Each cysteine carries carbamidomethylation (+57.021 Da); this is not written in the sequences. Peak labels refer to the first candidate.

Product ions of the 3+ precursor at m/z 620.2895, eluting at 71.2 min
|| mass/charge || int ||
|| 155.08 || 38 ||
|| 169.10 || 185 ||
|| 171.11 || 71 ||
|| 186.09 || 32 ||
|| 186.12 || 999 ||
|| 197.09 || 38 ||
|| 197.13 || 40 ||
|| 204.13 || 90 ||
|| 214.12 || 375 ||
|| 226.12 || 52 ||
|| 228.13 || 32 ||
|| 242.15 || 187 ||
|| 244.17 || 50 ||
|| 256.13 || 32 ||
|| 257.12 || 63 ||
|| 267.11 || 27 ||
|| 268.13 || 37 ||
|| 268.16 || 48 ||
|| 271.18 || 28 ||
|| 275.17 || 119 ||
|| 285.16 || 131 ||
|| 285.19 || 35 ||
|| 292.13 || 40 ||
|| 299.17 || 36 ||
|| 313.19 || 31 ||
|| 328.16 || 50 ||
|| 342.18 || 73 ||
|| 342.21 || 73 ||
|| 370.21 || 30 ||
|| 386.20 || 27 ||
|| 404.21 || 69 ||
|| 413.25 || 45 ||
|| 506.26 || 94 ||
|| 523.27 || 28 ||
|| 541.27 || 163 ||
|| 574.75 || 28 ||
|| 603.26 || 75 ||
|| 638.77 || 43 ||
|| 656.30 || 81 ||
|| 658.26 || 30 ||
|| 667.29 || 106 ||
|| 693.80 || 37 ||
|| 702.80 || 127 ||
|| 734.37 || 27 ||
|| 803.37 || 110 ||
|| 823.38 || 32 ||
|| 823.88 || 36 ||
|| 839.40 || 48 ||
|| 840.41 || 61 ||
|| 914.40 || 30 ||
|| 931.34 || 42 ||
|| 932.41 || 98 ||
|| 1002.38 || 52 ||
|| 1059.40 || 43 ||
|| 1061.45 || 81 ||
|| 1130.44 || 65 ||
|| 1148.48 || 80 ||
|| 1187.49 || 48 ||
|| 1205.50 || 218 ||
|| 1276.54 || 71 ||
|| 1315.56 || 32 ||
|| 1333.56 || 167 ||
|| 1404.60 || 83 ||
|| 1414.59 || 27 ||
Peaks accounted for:
y2 +GK: 204.13
y3 +A: 275.17
y4 +E: 404.21
y5 +H: 541.27
y6 +D: 656.30
y7 +F: 803.37
y8 +E: 932.41
y9 +E: 1061.45
y10 +S: 1148.48
y10++: 574.75
y11 +G: 1205.50
y11++: 603.26
y12 +A: 1276.54
y12++: 638.77
y13 +G: 1333.56
y13++: 667.29
y14 +A: 1404.60
y14++: 702.80
y17++ +AGI: 823.38
b2 +NV: 214.12
b3 +A: 285.16
b4 +G: 342.18
y4-H2O: 386.20
y5-H2O: 523.27
y8-H2O: 914.40
y11-H2O: 1187.49
y13-H2O: 1315.56
y14-H2O++: 693.80
b2-NH3: 197.09
b3-NH3: 268.13
a2: 186.12
VA internal: 171.11
GAG internal: 186.09
VAG internal: 228.13
AGI internal: 242.15
AGAG internal: 257.12
HE internal: 267.11
GIAG internal: 299.17
AGIA internal: 313.19
y17++ isotope: 823.88
ID: NVAGIAGAGSEEFDHEAGK
Confidence: almost certain, 99%
Could also be: -
Chemical formula: C78H119N23O30; Calculated monoisotopic mass: 1857.8493 Da; Mass error: -1.4 ppm; Protein: CTP synthase (pyrG, Q5LTV0)

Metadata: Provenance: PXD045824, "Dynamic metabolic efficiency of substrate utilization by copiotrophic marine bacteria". Species in the dataset: Alteromonas macleodii and Ruegeria pomeroyi DSS-3. The sample: strain: DSS-3; material: cells; medium: acetate. Protease: trypsin. The peptides were measured on Orbitrap Fusion.